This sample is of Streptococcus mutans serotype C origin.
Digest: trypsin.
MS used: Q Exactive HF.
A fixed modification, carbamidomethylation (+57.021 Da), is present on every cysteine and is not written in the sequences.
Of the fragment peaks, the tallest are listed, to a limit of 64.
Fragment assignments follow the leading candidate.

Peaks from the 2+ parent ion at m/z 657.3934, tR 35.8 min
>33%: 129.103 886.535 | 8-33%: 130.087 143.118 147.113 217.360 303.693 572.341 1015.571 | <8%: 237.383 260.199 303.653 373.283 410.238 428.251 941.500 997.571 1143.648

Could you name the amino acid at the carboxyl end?
Residue: lysine (K).

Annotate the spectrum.
y1-H2O: 129.10
y1-NH3: 130.09
a2: 143.12
y1: 147.11
y2: 260.20
y3: 373.28
b4-H2O: 410.24
b4: 428.25
y11^2: 572.34
y9: 886.54
b10: 941.50
y10-H2O: 997.57
y10: 1015.57

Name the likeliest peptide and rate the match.
GIKEGAANSILIK
Match confidence: confident, 99%